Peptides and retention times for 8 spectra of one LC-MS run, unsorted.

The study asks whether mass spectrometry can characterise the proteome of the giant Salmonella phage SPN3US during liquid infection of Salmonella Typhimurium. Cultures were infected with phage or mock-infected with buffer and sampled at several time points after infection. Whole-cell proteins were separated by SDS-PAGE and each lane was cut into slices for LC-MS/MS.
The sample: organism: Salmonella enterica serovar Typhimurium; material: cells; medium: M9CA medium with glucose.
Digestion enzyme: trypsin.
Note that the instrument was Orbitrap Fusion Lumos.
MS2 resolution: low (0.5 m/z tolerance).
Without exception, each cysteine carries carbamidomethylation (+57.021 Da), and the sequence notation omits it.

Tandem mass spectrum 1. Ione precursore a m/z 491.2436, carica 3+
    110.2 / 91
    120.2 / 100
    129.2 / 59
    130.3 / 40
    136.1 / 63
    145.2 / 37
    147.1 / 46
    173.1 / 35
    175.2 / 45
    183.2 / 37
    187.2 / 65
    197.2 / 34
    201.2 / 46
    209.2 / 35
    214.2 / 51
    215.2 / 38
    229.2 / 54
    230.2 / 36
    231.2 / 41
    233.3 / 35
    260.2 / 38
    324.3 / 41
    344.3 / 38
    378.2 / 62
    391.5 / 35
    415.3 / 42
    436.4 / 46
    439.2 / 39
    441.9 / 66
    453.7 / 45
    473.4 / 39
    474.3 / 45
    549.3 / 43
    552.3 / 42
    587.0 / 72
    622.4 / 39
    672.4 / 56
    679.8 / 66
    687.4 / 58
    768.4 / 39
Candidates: {"IDAHDIFSHSTTK": "99%"}
Peaks accounted for:
- 147.1: y1
- 436.4: y4
- 587.0: y10++
- 622.4: y11++
- 679.8: y12++
- 229.2: b2
- 552.3: b5
- 129.2: y1-H2O
- 201.2: a2
- 110.2: imm H
- 120.2: imm F
Eluted at 46.4 min

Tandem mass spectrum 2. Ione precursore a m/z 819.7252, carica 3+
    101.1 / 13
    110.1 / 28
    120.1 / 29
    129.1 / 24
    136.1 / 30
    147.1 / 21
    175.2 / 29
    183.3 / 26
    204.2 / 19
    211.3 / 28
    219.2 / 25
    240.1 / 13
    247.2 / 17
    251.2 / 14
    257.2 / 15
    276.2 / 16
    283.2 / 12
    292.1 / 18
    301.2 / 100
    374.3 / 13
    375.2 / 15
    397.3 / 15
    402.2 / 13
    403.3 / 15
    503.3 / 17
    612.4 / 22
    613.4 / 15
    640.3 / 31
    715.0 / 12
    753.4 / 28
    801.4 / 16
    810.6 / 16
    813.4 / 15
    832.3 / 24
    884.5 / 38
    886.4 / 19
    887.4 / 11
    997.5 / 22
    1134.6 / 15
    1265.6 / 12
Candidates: {"VFQQYQPDSVMHLAAESHVDR": "99%"}
Peaks accounted for:
- 175.2: y1
- 613.4: y5
- 813.4: y7
- 884.5: y8
- 997.5: y9
- 1134.6: y10
- 1265.6: y11
- 832.3: y15++
- 247.2: b2
- 375.2: b3
- 503.3: b4
- 219.2: a2
- 110.1: imm H
- 120.1: imm F
- 136.1: imm Y
Eluted at 64.0 min

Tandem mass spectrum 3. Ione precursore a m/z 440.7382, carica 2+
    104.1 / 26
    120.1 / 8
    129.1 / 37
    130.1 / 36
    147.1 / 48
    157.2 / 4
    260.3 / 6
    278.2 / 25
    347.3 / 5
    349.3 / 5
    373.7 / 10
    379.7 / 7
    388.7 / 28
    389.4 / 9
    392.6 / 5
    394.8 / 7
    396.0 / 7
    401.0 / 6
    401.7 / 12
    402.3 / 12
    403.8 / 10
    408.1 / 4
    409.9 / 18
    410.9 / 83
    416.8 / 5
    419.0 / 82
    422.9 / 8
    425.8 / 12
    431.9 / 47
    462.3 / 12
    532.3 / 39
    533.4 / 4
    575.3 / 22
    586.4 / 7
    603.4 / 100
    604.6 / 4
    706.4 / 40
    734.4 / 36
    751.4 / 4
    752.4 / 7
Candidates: {"RFDIAMK": "99%"}
Peaks accounted for:
- 147.1: y1
- 278.2: y2
- 349.3: y3
- 462.3: y4
- 532.3: b4
- 603.4: b5
- 734.4: b6
- 260.3: y2-H2O
- 402.3: b3-NH3
- 586.4: b5-NH3
- 129.1: a1
- 575.3: a5
- 431.9: precursor-H2O++
- 104.1: imm M
- 120.1: imm F
- 533.4: b4 isotope
Eluted at 48.1 min

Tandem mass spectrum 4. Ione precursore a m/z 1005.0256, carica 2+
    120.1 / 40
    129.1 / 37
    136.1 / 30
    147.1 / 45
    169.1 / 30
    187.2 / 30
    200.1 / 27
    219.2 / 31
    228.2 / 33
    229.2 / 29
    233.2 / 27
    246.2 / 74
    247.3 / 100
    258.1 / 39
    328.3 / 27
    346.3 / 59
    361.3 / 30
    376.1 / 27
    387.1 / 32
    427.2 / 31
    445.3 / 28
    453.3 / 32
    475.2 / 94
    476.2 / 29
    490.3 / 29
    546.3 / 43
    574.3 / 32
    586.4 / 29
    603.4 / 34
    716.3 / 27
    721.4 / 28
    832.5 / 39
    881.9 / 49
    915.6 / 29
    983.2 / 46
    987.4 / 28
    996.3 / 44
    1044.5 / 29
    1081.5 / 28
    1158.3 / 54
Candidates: {"VFVEVFDEEALKLEDVK": "99%"}
Peaks accounted for:
- 147.1: y1
- 246.2: y2
- 361.3: y3
- 490.3: y4
- 603.4: y5
- 915.6: y8
- 1044.5: y9
- 832.5: y14++
- 881.9: y15++
- 247.3: b2
- 346.3: b3
- 475.2: b4
- 574.3: b5
- 721.4: b6
- 129.1: y1-H2O
- 228.2: y2-H2O
- 586.4: y5-NH3
- 328.3: b3-H2O
- 219.2: a2
- 546.3: a5
- 996.3: precursor-H2O++
- 120.1: imm F
- 476.2: b4 isotope
Eluted at 101.8 min

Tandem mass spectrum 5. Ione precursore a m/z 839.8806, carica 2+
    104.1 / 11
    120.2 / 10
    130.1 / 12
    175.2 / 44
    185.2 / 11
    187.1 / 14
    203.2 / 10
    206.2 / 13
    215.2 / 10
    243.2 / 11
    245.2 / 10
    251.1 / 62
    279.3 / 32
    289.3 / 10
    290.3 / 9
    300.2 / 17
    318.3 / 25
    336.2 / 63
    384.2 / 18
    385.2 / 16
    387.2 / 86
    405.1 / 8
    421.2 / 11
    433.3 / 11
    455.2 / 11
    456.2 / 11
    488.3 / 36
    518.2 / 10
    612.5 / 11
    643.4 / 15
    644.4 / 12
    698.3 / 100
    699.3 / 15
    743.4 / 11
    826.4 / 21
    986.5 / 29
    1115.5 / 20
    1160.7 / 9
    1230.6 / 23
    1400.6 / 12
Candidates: {"MFGLDECQPLTPDR": "99%"}
Peaks accounted for:
- 175.2: y1
- 387.2: y3
- 488.3: y4
- 698.3: y6
- 826.4: y7
- 986.5: y8
- 1115.5: y9
- 1230.6: y10
- 1400.6: y12
- 279.3: b2
- 336.2: b3
- 318.3: b3-H2O
- 251.1: a2
- 421.2: a4
- 120.2: imm F
- 699.3: y6 isotope
Eluted at 69.3 min

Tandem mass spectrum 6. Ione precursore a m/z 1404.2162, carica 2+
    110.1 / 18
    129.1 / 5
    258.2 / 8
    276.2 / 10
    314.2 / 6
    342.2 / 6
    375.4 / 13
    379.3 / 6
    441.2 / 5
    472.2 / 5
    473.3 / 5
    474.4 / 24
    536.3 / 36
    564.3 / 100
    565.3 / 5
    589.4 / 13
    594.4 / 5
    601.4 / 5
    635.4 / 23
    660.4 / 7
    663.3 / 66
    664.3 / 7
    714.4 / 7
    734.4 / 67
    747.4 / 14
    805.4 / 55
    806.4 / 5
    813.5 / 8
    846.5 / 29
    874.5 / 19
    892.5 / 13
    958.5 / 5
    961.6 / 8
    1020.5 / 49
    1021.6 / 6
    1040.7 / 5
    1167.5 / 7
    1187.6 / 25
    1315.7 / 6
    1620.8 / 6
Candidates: {"[Gln->pyro-Glu]-QLAMHVAASKPEFVKPEDVSADVVEK": "99%"}
Peaks accounted for:
- 276.2: y2
- 375.4: y3
- 474.4: y4
- 589.4: y5
- 660.4: y6
- 747.4: y7
- 846.5: y8
- 961.6: y9
- 1187.6: y11
- 1315.7: y12
- 958.5: y17++
- 564.3: b5
- 663.3: b6
- 734.4: b7
- 805.4: b8
- 892.5: b9
- 1020.5: b10
- 1620.8: b15
- 129.1: y1-H2O
- 258.2: y2-H2O
- 874.5: b9-H2O
- 536.3: a5
- 635.4: a6
- 110.1: imm H
- 565.3: b5 isotope
- 664.3: b6 isotope
- 806.4: b8 isotope
- 1021.6: b10 isotope
Eluted at 69.4 min

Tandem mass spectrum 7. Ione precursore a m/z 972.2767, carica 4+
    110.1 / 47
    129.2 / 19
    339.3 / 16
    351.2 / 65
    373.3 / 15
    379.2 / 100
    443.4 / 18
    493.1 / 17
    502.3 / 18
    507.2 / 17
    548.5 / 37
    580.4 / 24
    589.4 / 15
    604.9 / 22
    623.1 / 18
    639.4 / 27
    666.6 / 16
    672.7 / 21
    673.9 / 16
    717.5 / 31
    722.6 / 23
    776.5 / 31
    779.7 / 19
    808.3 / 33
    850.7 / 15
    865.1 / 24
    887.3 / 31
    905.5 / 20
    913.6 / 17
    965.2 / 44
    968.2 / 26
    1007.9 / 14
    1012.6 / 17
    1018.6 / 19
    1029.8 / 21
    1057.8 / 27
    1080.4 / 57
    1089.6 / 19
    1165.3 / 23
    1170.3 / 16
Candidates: {"GLAHPLKPVVM[Oxidation]LGNNGLTEGVLAEIEQALEHHELIK": "99%"}
Peaks accounted for:
- 373.3: y3
- 502.3: y4
- 639.4: y5
- 776.5: y6
- 905.5: y7
- 1018.6: y8
- 1089.6: y9
- 673.9: y11++
- 887.3: y15++
- 965.2: y17++
- 1029.8: y18++
- 1080.4: y19++
- 1165.3: y21++
- 1170.3: y32+++
- 379.2: b4
- 589.4: b6
- 717.5: b7
- 913.6: b9
- 1012.6: b10
- 580.4: b11++
- 722.6: b14++
- 779.7: b15++
- 808.3: b16++
- 1007.9: b20++
- 672.7: b20+++
- 1057.8: b21++
- 129.2: y1-H2O
- 351.2: a4
- 110.1: imm H
Eluted at 112.8 min

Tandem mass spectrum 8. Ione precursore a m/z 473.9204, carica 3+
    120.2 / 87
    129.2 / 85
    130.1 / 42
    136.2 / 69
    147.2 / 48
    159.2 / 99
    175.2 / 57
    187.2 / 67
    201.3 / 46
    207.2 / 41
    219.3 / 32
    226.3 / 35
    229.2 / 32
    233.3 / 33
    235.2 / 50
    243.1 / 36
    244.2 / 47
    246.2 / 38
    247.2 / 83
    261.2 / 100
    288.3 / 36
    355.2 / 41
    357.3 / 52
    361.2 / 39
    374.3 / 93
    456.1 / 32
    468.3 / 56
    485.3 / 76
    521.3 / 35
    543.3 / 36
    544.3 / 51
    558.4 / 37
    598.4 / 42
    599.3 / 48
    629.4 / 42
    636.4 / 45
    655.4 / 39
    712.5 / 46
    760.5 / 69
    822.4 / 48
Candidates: {"KDIQLGEDFINK": "99%"}
Peaks accounted for:
- 147.2: y1
- 261.2: y2
- 374.3: y3
- 521.3: y4
- 636.4: y5
- 822.4: y7
- 244.2: b2
- 357.3: b3
- 485.3: b4
- 598.4: b5
- 655.4: b6
- 243.1: y2-H2O or b4++
- 120.2: imm F
Eluted at 55.6 min